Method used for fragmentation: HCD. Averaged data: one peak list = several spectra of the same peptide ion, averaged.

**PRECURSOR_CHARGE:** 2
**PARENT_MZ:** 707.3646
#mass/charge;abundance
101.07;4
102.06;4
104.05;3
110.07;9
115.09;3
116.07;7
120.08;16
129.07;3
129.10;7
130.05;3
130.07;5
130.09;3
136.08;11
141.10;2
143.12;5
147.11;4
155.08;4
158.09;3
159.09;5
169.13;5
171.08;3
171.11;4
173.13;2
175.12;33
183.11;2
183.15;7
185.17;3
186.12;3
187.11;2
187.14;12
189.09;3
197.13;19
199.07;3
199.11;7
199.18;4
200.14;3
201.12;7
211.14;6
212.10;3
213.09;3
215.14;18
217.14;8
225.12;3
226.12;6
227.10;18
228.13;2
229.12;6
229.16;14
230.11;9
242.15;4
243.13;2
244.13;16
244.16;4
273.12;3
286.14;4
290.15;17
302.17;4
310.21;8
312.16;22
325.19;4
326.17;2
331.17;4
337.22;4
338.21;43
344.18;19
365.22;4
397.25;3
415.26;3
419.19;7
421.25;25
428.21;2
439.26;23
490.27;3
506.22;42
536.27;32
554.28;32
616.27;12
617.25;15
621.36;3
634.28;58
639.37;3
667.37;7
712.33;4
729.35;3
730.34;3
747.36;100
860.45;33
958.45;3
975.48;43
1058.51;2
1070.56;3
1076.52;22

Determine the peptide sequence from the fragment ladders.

A precursor at m/z 707.3646 with charge 2+ means a neutral mass of 1412.715 Da.

Reading from the C-terminal end, the y series starts at water plus a proton (19.018):
y1 175.12: +156.10 = R
y2 290.15: +115.03 = D
y3 419.19: +129.04 = E
y4 506.22: +87.03 = S
y5 634.28: +128.06 = Q
y6 747.36: +113.08 = L/I
y7 860.45: +113.09 = L/I
y8 975.48: +115.03 = D
y9 1076.52: +101.04 = T
The gap from the last y ion to the whole peptide (MH+) is 337.20, which corresponds to a stretch of undetermined residues

b ions: N-terminus first, starting mass one proton (1.007):
b ion 225.12: +224.11 = a stretch of undetermined residues
b ion 338.21: +113.09 = L/I
b ion 439.26: +101.05 = T
b ion 554.28: +115.02 = D
b ion 667.37: +113.09 = L/I

These steps get as far as [gap 224.11]LTDLLQSEDR, leaving the gaps open. Leu and Ile weigh the same, so both are written L.

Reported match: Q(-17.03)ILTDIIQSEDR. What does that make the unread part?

- Q(-17.03)I: calculated 224.116, observed 224.11
Total: 1412.715 Da calculated, 1412.715 Da from the precursor.

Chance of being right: 99%
Identified fragments:
101.07 imm Q
102.06 imm E
158.09 y(1)-NH3+
175.12 y(1)+
187.14 internal LT-CO
197.13 a(2)+
201.12 internal DI-CO
215.14 internal LT
225.12 b(2)+
229.12 internal DI
242.15 internal IQ
273.12 y(2)-NH3+
290.15 y(2)+
310.21 a(3)+
338.21 b(3)+
419.19 y(3)+
421.25 b(4)-H2O+
439.26 b(4)+
506.22 y(4)+
536.27 b(5)-H2O+
554.28 b(5)+
616.27 y(5)-H2O+
617.25 y(5)-NH3+
634.28 y(5)+
639.37 a(6)+
667.37 b(6)+
729.35 y(6)-H2O+
730.34 y(6)-NH3+
747.36 y(6)+
860.45 y(7)+
958.45 y(8)-NH3+
975.48 y(8)+
1058.51 y(9)-H2O+
1076.52 y(9)+